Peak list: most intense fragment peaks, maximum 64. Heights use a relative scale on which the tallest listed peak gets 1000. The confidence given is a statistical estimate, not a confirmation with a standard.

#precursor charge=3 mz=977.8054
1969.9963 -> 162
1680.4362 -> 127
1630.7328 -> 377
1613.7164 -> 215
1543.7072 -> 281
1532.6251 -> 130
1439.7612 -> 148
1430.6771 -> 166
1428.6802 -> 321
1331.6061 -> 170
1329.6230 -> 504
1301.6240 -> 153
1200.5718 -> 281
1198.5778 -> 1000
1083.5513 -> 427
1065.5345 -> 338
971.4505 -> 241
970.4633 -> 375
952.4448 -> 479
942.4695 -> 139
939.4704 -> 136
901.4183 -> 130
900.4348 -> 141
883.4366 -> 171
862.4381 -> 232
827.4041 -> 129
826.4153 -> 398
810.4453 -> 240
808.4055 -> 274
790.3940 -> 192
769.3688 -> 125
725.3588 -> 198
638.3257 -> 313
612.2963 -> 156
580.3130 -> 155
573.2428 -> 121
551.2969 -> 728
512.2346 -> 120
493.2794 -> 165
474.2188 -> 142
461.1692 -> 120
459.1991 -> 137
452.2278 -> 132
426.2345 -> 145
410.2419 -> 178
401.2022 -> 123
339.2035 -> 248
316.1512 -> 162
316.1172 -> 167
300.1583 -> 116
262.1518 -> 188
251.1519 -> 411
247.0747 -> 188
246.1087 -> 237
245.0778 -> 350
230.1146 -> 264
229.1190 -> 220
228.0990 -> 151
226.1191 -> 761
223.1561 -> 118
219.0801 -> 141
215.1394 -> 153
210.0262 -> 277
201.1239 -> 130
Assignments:
251.1519	b2+ +HL
452.2278	b4+ +SN
551.2969	b5+ +V
638.3257	b6+ +S
725.3588	b7+ +S
826.4153	b8+ +T
883.4366	b9+ +G
970.4633	b10+ +S
1083.5513	b11+ +I
1198.5778	b12+ +D
1329.6230	b13+ +M
1428.6802	b14+ +V
1543.7072	b15+ +D
1630.7328	b16+ +S
246.1087	y3-H2O+
474.2188	y5-H2O+
808.4055	b8-H2O+
952.4448	b10-H2O+
1065.5345	b11-H2O+
1613.7164	b16-NH3+
223.1561	a2+
942.4695	a10+
1301.6240	a13+
201.1239	internal-LS
215.1394	internal-TL
219.0801	internal-DM-CO
226.1191	internal-PQ
229.1190	internal-ID
245.0778	internal-DE
247.0747	internal-DM
300.1583	internal-LAD
316.1172	internal-ADE
316.1512	internal-SID
339.2035	internal-PQL
401.2022	internal-TLAD
410.2419	internal-PQLA
426.2345	internal-SPQL
461.1692	internal-DMVD
ID: HLSNVSSTGSIDMVDSPQLATLADEVSAS
Probability correct: 99%
Mods: none | Elemental formula: C121H199N33O49S | Theoretical neutral mass: 2930.3815 Da | Error: +4.4 ppm | From protein: Microtubule-associated protein tau (MAPT, P10636) | Position in protein: 724-752 | Organism: Homo sapiens | Peptide ends: one end was not made by the enzyme | Order taken from the database: H1-L2, S3-N4, P17-S29

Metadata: In terms of species, the sample is from Homo sapiens. Sample details: material: postmortem brain; clinical group: dementia with Lewy bodies; treatment: pull-down with T18 anti-misfolded tau antibody. The digesting enzyme was trypsin. Which instrument and fragmentation? Q Exactive and HCD.